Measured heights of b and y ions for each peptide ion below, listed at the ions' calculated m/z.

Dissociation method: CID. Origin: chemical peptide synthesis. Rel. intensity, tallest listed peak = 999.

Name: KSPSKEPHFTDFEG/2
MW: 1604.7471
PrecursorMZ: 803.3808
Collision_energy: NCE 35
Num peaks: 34
313.1870 30 b3
352.1503 80 y3
400.2191 20 b4
426.6798 10 y7++
446.2378 20 b8++
467.1772 30 y4
475.2061 30 y8++
519.7720 50 b9++
528.3140 90 b5
539.7274 40 y9++
568.2249 50 y5
570.2958 50 b10++
603.7749 120 y10++
627.8093 390 b11++
647.2910 20 y11++
657.3566 200 b6
695.8173 579 y12++
701.3435 390 b12++
715.2933 120 y6
739.3333 689 y13++
754.4094 20 b7
765.8648 999 b13++
852.3522 60 y7
891.4683 60 b8
949.4050 509 y8
1038.5367 180 b9
1078.4476 100 y9
1139.5844 50 b10
1206.5426 40 y10
1254.6113 90 b11
1293.5746 20 y11
1390.6273 220 y12
1401.6797 20 b12
1477.6594 50 y13

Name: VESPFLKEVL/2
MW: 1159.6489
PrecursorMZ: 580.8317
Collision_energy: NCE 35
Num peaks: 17
229.1183 256 b2
231.1703 93 y2
316.1503 209 b3
423.2602 139 y7++
465.7502 70 b8++
466.7762 790 y8++
488.3079 139 y4
515.2844 999 b9++
531.2975 70 y9++
601.3920 70 y5
673.3555 139 b6
748.4603 46 y6
801.4505 23 b7
845.5131 349 y7
930.4931 232 b8
932.5452 697 y8
1029.5615 163 b9

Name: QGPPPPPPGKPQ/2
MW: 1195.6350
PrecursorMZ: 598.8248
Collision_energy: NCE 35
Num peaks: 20
244.1292 195 y2
283.1401 23 b3
372.2242 11 y3
380.1928 23 b4
409.2320 115 y8++
457.7584 115 y9++
477.2456 23 b5
506.2847 999 y10++
525.7902 57 b11++
526.2984 46 y5
534.7955 34 y11++
574.2984 34 b6
623.3511 80 y6
671.3511 23 b7
720.4039 149 y7
768.4039 46 b8
817.4567 161 y8
914.5094 69 y9
953.5203 34 b10
1050.5731 23 b11

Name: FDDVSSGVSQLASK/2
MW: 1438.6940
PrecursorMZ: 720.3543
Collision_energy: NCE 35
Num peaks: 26
234.1448 50 y2
263.1026 50 b2
305.1819 80 y3
378.1296 250 b3
418.2660 90 y4
477.1980 150 b4
546.3246 140 y5
564.2300 80 b5
589.3066 90 y12++
633.3566 659 y6
646.8201 30 y13++
651.2620 90 b6
708.2835 40 b7
732.4250 100 y7
789.4465 420 y8
807.3519 200 b8
876.4785 450 y9
894.3840 40 b9
963.5106 999 y10
1022.4425 60 b10
1062.5790 90 y11
1135.5266 100 b11
1177.6060 80 y12
1206.5637 110 b12
1292.6328 60 y13
1293.5957 60 b13

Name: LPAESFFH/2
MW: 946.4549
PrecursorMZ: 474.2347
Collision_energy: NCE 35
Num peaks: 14
156.0768 30 y1
211.1441 40 b2
282.1812 10 b3
303.1452 20 y2
369.1663 10 y6++
411.2238 30 b4
417.6927 999 y7++
450.2136 10 y3
537.2456 60 y4
645.3243 10 b6
666.2882 50 y5
737.3253 190 y6
792.3926 30 b7
834.3781 60 y7

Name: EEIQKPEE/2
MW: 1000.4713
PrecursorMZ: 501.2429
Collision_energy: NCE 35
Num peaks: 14
148.0604 131 y1
259.0925 202 b2
277.1030 36 y2
315.6583 48 y5++
363.1951 107 b6++
372.1765 987 b3
374.1558 963 y3
436.7216 155 y7++
628.3301 107 b5
630.3093 999 y5
725.3828 107 b6
743.3934 274 y6
854.4254 107 b7
872.4360 12 y7

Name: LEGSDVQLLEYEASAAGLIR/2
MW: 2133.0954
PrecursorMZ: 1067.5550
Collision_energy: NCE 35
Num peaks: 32
401.2871 20 y3
458.3085 200 y4
502.2144 40 b5
529.3456 330 y5
600.3828 440 y6
601.2828 160 b6
687.4148 430 y7
729.3414 110 b7
758.4519 519 y8
842.4254 270 b8
887.4945 559 y9
946.4916 70 y18++
955.5095 370 b9
1011.0129 20 y19++
1050.5579 999 y10
1084.5521 180 b10
1179.6005 979 y11
1247.6154 160 b11
1292.6844 679 y12
1376.6580 180 b12
1405.7686 410 y13
1447.6951 180 b13
1533.8271 350 y14
1534.7272 450 b14
1605.7643 180 b15
1632.8955 130 y15
1676.8014 100 b16
1733.8229 20 b17
1747.9225 40 y16
1846.9069 60 b18
1891.9760 10 y18
1959.9910 70 b19

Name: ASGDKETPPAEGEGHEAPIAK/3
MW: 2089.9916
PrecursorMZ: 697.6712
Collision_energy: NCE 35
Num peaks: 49
218.1499 160 y2
331.2340 190 y3
383.2163 270 y7++
393.6851 40 b8++
411.7271 370 y8++
428.2867 619 y4
442.2114 60 b9++
459.2198 200 b5
476.2484 70 y9++
477.7300 50 b10++
499.3239 569 y5
504.7591 679 y10++
542.2513 70 b11++
569.2804 170 y11++
570.7620 370 b12++
588.2624 769 b6
604.7990 40 y12++
628.3665 649 y6
635.2833 60 b13++
653.3253 460 y13++
663.7941 30 b14++
689.3101 859 b7
701.8517 400 y14++
732.3235 250 b15++
752.3755 999 y15++
765.4254 290 y7
786.3629 80 b8
796.8448 589 b16++
816.8969 519 y16++
822.4468 500 y8
832.3633 929 b17++
880.9443 410 y17++
883.4156 130 b9
937.4318 799 b19++
938.4578 330 y18++
951.4894 160 y9
954.4527 250 b10
966.9685 150 y19++
972.9503 869 b20++
1008.5109 480 y10
1010.4846 120 y20++
1083.4952 320 b11
1137.5535 130 y11
1140.5167 60 b12
1208.5906 80 y12
1269.5593 90 b13
1305.6433 120 y13
1326.5808 90 b14
1402.6962 50 y14

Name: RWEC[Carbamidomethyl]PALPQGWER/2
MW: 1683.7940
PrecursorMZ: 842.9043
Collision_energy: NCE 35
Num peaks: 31
304.1616 10 y2
343.1877 90 b2
400.6790 10 b6++
472.2303 330 b3
490.2408 20 y3
505.7475 20 b8++
547.2623 90 y4
569.7767 20 b9++
598.2875 110 b10++
607.2928 20 y10++
632.2609 170 b4
671.8141 10 y11++
675.3209 30 y5
691.3271 30 b11++
729.3137 30 b5
755.8484 350 b12++
764.8537 20 y12++
772.3737 519 y6
800.3508 230 b6
885.4577 559 y7
913.4349 999 b7
956.4948 50 y8
1010.4877 30 b8
1053.5476 569 y9
1138.5463 180 b9
1195.5677 160 b10
1213.5782 799 y10
1342.6208 160 y11
1381.6470 90 b11
1510.6896 400 b12
1528.7002 360 y12

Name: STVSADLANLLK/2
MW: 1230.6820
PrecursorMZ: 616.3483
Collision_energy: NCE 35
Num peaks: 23
189.0870 50 b2
260.1969 130 y2
288.1554 50 b3
373.2809 130 y3
375.1874 110 b4
429.2582 30 y8++
446.2245 90 b5
472.7742 30 y9++
487.3239 579 y4
522.3084 709 y10++
558.3610 440 y5
561.2515 100 b6
572.8323 30 y11++
671.4450 200 y6
674.3356 90 b7
745.3727 160 b8
786.4720 749 y7
857.5091 430 y8
859.4156 70 b9
944.5411 999 y9
972.4996 120 b10
1043.6095 320 y10
1085.5837 220 b11

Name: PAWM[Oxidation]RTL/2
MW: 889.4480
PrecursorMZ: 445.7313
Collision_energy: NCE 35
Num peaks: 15
132.1019 45 y1
169.0972 318 b2
233.1496 30 y2
329.6601 91 b5++
355.1765 106 b3
361.6863 182 y5++
380.1840 530 b6++
389.2507 666 y3
397.2049 61 y6++
502.2119 45 b4
536.2861 242 y4
658.3130 303 b5
722.3654 999 y5
759.3607 91 b6
793.4025 333 y6